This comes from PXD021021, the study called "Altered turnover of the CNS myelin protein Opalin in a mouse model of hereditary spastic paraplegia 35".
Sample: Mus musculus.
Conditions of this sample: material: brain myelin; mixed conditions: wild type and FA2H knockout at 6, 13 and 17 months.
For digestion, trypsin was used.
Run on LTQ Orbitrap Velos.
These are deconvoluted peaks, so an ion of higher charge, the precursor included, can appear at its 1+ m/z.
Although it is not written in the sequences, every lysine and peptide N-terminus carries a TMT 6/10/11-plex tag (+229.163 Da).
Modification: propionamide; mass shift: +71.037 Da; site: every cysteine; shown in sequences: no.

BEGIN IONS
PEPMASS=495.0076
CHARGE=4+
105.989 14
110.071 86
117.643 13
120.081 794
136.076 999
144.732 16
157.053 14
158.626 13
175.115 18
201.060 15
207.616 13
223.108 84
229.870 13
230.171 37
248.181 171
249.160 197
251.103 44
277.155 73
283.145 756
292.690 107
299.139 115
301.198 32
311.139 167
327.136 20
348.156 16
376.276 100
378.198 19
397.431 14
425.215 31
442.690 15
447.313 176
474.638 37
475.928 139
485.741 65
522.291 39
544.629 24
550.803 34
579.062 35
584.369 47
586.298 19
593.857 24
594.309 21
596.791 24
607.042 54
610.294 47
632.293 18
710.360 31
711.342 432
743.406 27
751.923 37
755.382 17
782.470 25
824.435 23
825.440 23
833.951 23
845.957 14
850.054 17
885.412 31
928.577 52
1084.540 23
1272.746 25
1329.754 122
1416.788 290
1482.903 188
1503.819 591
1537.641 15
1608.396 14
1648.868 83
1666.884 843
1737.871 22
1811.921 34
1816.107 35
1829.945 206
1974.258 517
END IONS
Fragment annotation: 110.071 is imm(H) | 120.081 is imm(F) | 136.076 is imm(Y) | 230.171 is tag ion | 292.690 is y3 2+ | 376.276 is y1 | 447.313 is y2 | 522.291 is y8 2+ | 550.803 is y9 2+ | 584.369 is y3 | 594.309 is y10 2+ | 710.360 is y12-H2O 2+ | 782.470 is y5
Matches:
#1 FYYSSGSSSPTHAK (confident, 99%)
Precursor error: -1.6 ppm | Matched intensity: 29% | Cleavages seen: 7 of 13 | Organism: Mus musculus | Order not shown by the fragments: F1-S4, P10-T11